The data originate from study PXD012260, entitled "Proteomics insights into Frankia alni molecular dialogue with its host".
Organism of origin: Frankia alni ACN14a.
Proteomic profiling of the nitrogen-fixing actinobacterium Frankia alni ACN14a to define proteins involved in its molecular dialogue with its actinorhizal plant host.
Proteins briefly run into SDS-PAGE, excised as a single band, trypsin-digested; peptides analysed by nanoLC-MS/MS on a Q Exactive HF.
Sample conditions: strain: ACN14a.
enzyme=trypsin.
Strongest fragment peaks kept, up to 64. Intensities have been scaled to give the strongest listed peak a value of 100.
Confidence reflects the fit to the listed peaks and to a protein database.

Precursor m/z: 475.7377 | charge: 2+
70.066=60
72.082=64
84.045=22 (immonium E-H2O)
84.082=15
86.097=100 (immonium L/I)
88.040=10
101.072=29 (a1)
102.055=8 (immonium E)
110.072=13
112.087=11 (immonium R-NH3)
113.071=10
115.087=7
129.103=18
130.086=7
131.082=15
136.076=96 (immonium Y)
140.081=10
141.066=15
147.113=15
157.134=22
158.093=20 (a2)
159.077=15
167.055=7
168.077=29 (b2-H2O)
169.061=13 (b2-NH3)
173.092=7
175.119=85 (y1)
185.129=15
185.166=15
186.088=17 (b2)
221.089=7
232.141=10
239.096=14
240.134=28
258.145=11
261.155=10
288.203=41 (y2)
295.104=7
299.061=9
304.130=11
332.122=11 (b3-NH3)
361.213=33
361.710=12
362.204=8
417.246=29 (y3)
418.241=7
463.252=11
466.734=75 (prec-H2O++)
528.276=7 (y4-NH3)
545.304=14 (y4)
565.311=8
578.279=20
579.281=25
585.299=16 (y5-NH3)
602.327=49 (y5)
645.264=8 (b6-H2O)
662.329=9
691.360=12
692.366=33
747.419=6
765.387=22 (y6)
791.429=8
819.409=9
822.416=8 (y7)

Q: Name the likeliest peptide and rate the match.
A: QGYGQEIR
Confidence in the match: 99%
Further peaks fit a co-eluting peptide: GTVIDTTGGK, charge 2, m/z 474.75; its peaks: y1 147.113, b2 159.077, b3 258.145, y3 261.155, y4 362.204, y5 463.252, y6 578.279, y7 691.360